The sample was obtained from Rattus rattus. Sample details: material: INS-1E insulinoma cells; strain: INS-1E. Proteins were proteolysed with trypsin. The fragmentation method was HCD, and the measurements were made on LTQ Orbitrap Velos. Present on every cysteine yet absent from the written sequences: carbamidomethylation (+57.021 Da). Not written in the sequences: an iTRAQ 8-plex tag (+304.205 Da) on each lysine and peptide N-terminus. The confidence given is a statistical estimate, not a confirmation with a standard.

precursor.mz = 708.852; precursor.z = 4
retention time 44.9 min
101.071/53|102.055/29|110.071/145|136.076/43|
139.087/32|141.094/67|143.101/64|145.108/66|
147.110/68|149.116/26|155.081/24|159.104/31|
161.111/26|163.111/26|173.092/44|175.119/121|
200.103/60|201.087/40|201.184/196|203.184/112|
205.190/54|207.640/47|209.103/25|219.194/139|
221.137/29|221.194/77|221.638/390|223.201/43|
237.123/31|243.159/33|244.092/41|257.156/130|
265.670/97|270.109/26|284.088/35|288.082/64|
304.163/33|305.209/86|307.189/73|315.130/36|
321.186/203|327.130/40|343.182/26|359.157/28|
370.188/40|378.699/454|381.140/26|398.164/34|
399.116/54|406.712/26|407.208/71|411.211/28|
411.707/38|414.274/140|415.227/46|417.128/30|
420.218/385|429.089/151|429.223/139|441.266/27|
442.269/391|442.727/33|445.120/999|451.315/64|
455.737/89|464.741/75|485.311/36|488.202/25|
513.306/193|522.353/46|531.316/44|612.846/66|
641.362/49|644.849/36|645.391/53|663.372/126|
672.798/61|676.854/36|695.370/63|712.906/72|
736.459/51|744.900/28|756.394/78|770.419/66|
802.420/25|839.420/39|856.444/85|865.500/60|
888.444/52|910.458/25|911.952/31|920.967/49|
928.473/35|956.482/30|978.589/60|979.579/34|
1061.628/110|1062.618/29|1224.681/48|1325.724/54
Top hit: HAQDTAEGDDVTYM[Oxidation]LEKER
Chance of being right: 0.99
Modified residues: oxidation on M14
Matched intensity: 59%
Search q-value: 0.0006
Precursor neutral mass: 2831.379 Da
Residues the ladder does not order: G8-D9, Y13-M14
Ions assigned: 101.071 -> immonium Q; 102.055 -> immonium E; 110.071 -> immonium H; 136.076 -> immonium Y; 155.081 -> int(TA-H2O); 173.092 -> int(TA); 175.119 -> y(1); 200.103 -> int(AQ); 201.087 -> int(AE); 221.638 -> b(1) 2+; 244.092 -> int(QD); 257.156 -> b(2) 2+; 288.082 -> int(GDD); 304.163 -> y(2); 305.209 -> intact tag; 315.130 -> int(AQD); 321.186 -> b(3) 2+; 359.157 -> int(TAEG); 370.188 -> b(4)-NH3 2+; 378.699 -> b(4) 2+; 414.274 -> a(1); 417.128 -> int(EGDD); 420.218 -> b(5)-H2O 2+; 429.223 -> b(5) 2+; 442.269 -> b(1); 455.737 -> b(6)-H2O 2+; 464.741 -> b(6) 2+; 485.311 -> a(2); 513.306 -> b(2); 612.846 -> y(7)-CH4SO 2+; 641.362 -> b(3); 644.849 -> y(7) 2+; 663.372 -> y(8)-CH4SO 2+; 672.798 -> b(10) 2+; 695.370 -> y(8) 2+; 712.906 -> y(9)-CH4SO 2+; 736.459 -> y(3); 744.900 -> y(9) 2+; 756.394 -> b(4); 770.419 -> y(10)-CH4SO 2+; 802.420 -> y(10) 2+; 839.420 -> b(5)-H2O; 856.444 -> y(12)-CH4SO 2+; 865.500 -> y(4); 888.444 -> y(12) 2+; 910.458 -> b(6)-H2O; 928.473 -> b(6); 978.589 -> y(5); 979.579 -> y(5) 13C; 1061.628 -> y(6)-CH4SO; 1062.618 -> y(6)-CH4SO 13C; 1224.681 -> y(7)-CH4SO; 1325.724 -> y(8)-CH4SO